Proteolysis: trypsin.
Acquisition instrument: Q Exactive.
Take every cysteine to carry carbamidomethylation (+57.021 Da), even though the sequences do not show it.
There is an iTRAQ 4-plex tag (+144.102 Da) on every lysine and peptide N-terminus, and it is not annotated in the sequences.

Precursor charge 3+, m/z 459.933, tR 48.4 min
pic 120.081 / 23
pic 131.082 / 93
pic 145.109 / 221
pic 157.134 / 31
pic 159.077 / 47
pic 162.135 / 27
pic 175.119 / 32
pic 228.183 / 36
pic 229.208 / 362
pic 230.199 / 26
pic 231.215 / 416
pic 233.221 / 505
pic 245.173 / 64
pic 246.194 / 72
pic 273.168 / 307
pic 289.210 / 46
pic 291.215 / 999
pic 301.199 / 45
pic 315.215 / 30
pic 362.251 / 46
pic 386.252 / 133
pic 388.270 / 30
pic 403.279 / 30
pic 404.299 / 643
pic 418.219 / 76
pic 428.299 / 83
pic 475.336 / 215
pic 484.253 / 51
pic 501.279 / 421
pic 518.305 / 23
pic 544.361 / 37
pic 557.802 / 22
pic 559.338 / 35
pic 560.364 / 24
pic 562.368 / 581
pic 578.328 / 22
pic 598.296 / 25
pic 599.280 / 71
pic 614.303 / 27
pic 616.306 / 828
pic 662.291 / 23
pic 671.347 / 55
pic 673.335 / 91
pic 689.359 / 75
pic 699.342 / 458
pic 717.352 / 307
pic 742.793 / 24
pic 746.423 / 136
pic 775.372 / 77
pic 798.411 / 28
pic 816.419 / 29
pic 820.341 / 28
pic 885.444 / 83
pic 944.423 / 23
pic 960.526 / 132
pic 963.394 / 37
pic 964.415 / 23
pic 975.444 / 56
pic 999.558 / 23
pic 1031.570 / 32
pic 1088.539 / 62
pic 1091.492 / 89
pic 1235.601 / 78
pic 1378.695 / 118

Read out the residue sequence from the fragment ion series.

Taking the precursor at m/z 459.933 with its charge of 3+, we get a neutral mass of 1376.777 Da.

y series (read from the C-terminus; start 19.018, water plus a proton):
y1 291.215: +272.197 = K(+144.10)
y2 404.299: +113.084 = L/I
y3 475.336: +71.037 = A
y4 562.368: +87.032 = S
Delta mass, final y ion to intact peptide (MH+): 815.42 = a gap, not read here

The b ladder begins at 1.007 (a proton) and is read from the N-terminus:
b1 273.168: +272.161 = Q with the terminal +144.10
b2 386.252: +113.084 = L/I
b3 501.279: +115.027 = D
b4 616.306: +115.027 = D
b5 717.352: +101.046 = T
b6 816.419: +99.067 = V

The peptide assignment is QLDDTVSAIK, for which the calculated mass is 1376.775 Da. The ladders do not distinguish L from I.

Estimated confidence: confident
Fragment matches: 131.08 -> int(SA-CO) | 145.11 -> intact tag | 159.08 -> int(SA) | 245.17 -> a1 | 273.17 -> b1 | 291.22 -> y1 | 386.25 -> b2 | 404.30 -> y2 | 475.34 -> y3 | 484.25 -> b3-NH3 | 501.28 -> b3 | 544.36 -> y4-H2O | 562.37 -> y4 | 598.30 -> b4-H2O | 599.28 -> b4-NH3 | 616.31 -> b4 | 689.36 -> a5 | 699.34 -> b5-H2O | 717.35 -> b5 | 798.41 -> b6-H2O | 816.42 -> b6 | 885.44 -> b7-H2O